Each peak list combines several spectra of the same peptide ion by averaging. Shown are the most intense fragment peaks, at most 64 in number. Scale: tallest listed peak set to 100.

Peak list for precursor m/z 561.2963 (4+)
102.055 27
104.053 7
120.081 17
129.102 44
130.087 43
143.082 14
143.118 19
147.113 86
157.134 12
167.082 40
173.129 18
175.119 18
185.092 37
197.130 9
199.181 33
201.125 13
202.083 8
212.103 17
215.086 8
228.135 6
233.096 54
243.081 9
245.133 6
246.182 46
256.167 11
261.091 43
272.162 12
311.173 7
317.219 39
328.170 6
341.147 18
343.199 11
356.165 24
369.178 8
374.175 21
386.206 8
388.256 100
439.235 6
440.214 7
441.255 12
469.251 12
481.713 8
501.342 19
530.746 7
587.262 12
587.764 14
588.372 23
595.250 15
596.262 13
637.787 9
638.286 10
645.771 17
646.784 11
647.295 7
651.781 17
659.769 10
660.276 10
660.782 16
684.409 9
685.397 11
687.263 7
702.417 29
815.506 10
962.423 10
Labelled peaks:
147.11  y1+ +K
246.18  y2+ +V
317.22  y3+ +A
388.26  y4+ +A
501.34  y5+ +L
588.37  y6+ +S
702.42  y7+ +N
815.51  y8+ +L
261.09  b2+ +EM
374.18  b3+ +L
129.10  y1-H2O+
130.09  y1-NH3+
684.41  y7-H2O+
343.20  y7-NH3++
243.08  b2-H2O+
356.17  b3-H2O+
469.25  b4-H2O+
102.06  a1+
233.10  a2+
143.08  int(AA)
173.13  int(SL-CO)
201.13  int(SL)
202.08  int(NS)
228.14  int(LN)
245.13  int(ML)
256.17  int(LAA)
272.16  int(SLA)
386.21  int(NSLA)
104.05  immonium M
Ranked matches:
#1 EMLIADGIDP[Oxidation]NELLNSLAAVK	high, 99%
PTMs: oxidation on P10
Formula: C97H164N24O34S
Intensity explained: 61%
Bond coverage: 10 of 20
Stretches of unproven order: E1-M2, I4-L13

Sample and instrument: The sample material stems from Escherichia coli. MS2 fragmentation method: HCD.